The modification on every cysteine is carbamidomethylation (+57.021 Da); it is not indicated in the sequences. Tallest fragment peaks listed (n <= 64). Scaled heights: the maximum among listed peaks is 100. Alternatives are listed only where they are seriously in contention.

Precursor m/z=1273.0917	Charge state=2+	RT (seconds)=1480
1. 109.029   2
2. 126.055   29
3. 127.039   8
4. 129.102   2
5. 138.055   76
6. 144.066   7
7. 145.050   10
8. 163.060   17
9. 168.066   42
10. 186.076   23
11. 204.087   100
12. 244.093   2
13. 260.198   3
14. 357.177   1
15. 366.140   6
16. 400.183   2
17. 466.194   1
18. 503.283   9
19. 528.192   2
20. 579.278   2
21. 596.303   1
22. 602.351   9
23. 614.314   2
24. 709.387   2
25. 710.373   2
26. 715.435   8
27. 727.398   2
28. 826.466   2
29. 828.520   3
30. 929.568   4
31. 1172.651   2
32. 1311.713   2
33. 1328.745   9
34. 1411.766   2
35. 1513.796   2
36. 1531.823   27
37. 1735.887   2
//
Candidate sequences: {"GVN(HexNAc2Hex5)ETLLVNELK": "fairly high"}
Modified residues: an N-glycan of composition HexNAc2Hex5 on N3
Elemental formula: C104H177N17O55
Calculated monoisotopic mass: 2544.1576 Da
Precursor error: +4.4 ppm
Intensity explained: 82%
Cleavages seen: 7 of 11
From protein: Periostin (Postn, Q62009)
Position in protein: 599-610
Precursor neutral mass: 2544.169 Da
Matched peaks:
* 129.102 = a2
* 138.055 = HexNAc fragment
* 144.066 = HexNAc fragment
* 168.066 = HexNAc-2H2O
* 186.076 = HexNAc-H2O
* 204.087 = HexNAc
* 244.093 = internal NE
* 260.198 = y2
* 357.177 = internal NEL
* 366.140 = HexHexNAc
* 400.183 = b4
* 503.283 = y4
* 528.192 = Hex2HexNAc
* 596.303 = b6-H2O
* 602.351 = y5
* 614.314 = b6
* 709.387 = b7-H2O
* 710.373 = b7-NH3
* 715.435 = y6
* 727.398 = b7
* 826.466 = b8
* 828.520 = y7
* 929.568 = y8
* 1172.651 = y10
* 1328.745 = Y0
* 1531.823 = Y1

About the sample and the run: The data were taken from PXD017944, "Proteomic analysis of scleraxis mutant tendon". Taxonomy: Mus musculus. Conditions of this sample: material: plantaris tendon; genotype: wild type; treatment: mechanical overload; time: 14 days overload; extract: 4 M guanidine-HCl soluble fraction. The enzyme used for digestion was trypsin. Instrument | Q Exactive.